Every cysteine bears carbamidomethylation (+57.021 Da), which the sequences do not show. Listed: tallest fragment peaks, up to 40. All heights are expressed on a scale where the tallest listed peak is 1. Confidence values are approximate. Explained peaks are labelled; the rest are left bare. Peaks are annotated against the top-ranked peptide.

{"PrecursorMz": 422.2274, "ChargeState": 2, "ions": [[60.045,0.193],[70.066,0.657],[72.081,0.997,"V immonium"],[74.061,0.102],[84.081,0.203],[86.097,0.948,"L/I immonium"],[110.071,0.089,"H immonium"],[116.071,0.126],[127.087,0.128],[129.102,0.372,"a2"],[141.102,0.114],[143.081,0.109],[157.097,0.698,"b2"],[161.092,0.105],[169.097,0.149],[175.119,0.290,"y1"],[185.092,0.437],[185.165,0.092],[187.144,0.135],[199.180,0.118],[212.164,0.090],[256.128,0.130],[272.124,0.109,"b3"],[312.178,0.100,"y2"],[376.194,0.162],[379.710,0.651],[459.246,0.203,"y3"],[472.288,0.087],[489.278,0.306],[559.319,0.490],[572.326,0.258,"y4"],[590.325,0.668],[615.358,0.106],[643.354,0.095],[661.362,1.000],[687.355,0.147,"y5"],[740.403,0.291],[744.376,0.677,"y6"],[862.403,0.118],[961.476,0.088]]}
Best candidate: VGDLFHR 0.99
Mods: none | Formula: C38H58N12O10 | Precursor mass error: +0.4 ppm | Share of listed intensity explained: 41% | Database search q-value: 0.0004 | Protein match: Adenylosuccinate synthetase (purA, Q9HUM6) | Protein's organism: Pseudomonas aeruginosa | Measured neutral mass: 842.440 Da

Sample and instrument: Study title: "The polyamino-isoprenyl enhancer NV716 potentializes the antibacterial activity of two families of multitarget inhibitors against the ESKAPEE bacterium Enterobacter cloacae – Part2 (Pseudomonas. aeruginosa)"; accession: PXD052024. organism=Pseudomonas aeruginosa BWHPSA046. The sample: strain: PAO1; material: total cell lysate; extract: streptavidin enrichment of desthiobiotin-clicked proteins. Digestion enzyme: trypsin. MS instrument: Q Exactive Plus. The peak lists were processed by MaxQuant, which moves fragments of known charge to their 1+ m/z.